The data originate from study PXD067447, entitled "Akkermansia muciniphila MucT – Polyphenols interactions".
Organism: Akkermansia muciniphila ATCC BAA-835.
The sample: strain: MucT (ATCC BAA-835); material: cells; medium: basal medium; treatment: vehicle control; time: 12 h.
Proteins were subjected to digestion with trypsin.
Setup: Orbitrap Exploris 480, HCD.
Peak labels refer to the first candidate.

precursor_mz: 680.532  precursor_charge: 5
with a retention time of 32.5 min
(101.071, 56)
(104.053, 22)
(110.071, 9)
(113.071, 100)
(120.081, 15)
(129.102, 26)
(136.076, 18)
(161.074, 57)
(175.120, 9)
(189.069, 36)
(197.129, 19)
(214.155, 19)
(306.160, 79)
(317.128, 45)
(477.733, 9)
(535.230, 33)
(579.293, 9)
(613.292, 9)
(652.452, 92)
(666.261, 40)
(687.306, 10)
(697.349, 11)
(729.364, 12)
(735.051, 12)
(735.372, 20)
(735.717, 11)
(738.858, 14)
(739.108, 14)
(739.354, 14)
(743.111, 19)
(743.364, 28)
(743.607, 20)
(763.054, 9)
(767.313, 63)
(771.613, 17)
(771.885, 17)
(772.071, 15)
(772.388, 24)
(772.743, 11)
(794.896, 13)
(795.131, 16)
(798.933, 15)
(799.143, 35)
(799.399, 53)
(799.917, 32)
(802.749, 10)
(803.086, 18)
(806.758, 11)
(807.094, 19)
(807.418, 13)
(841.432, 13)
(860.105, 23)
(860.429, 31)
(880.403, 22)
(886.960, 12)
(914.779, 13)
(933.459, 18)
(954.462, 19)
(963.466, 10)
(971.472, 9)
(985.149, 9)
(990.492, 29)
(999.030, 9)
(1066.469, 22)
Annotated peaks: 101.071 immonium Q | 104.053 immonium M | 110.071 immonium H | 120.081 immonium F | 136.076 immonium Y | 161.074 a2 | 175.120 y1 | 189.069 b2 | 306.160 y2 | 317.128 b3 | 535.230 y4 | 767.313 y6 | 802.749 y20³⁺ | 803.086 y20³⁺ iso1 | 860.105 y22³⁺ | 880.403 y7 | 933.459 y24³⁺ | 971.472 y25³⁺ | 1066.469 y9
Top candidate: GMQLGNGYGDLKNKTFRIAHMGELTMNDMR
Reliability: 99%
Calculated mass: 3397.6152 Da | Explained intensity: 37% | Source protein: Alanine--glyoxylate transaminase (Amuc_0703, B2UQ05) | Location: 315-344 | Taxon: Akkermansia muciniphila | Observed mass: 3397.624 Da | Order not shown by the fragments: G1-M2, L4-G5, G7-Y8, G9-D10, L11-M21, G22-E23, T25-M26, N27-D28